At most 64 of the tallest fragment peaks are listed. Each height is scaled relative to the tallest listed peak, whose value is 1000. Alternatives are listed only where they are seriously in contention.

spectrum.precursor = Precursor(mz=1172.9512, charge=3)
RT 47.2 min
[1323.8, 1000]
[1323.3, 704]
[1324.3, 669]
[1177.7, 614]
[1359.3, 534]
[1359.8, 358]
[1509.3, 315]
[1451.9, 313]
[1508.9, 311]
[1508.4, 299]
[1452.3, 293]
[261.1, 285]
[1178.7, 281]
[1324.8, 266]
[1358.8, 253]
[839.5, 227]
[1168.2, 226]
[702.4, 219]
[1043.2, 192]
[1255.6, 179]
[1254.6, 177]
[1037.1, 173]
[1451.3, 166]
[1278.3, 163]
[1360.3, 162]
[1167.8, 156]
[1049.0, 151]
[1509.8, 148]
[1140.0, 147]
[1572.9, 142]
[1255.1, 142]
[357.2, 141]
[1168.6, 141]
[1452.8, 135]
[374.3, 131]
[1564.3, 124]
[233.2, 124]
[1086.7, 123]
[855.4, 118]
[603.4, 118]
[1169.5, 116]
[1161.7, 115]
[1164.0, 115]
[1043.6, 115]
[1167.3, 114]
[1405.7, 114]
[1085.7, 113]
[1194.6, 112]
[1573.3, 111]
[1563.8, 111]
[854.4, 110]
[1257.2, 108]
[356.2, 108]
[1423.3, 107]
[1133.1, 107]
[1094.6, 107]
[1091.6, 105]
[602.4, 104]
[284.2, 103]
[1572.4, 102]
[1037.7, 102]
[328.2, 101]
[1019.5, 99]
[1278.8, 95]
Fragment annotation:
* 233.2 = y(2) +VD
* 702.4 = y(6)
* 839.5 = y(7) +H
* 602.4 = y(16) 3+
* 1037.1 = y(18) 2+ +LR
* 1323.3 = y(23) 2+
* 1358.8 = y(24) 2+ +A
* 1451.3 = y(26) 2+ +GQ
* 1508.4 = y(27) 2+ +N
* 1572.4 = y(28) 2+ +Q
* 1086.7 = y(29) 3+ +I
* 261.1 = b(2) +EM
* 374.3 = b(3) +I
* 356.2 = b(3)-H2O
* 855.4 = b(8)-NH3
* 854.4 = b(8)-H2O or y(15) 2+
Potential peptides:
#1 EMIQNGQAPSQFILRPEVAQVILDHPKPFVD, 90%
Modifications: none | Molecular formula: C159H250N42O46S | Calculated monoisotopic mass: 3515.8235 Da | Mass error: +2.3 ppm | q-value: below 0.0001 | Taxon: Nitrosopumilus maritimus | Residues the ladder does not order: E1-M2, G6-Q7, P9-I13, L14-R15, P16-D24, P26-F29, V30-D31

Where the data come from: Taxonomy: Nitrosopumilus maritimus SCM1. Conditions of this sample: strain: SCM1; material: whole cells; medium: trace metal clean medium with 1 mM ammonia. The digestion used trypsin. Acquisition was done on Orbitrap Fusion. MS2 resolution: low (0.5 m/z tolerance).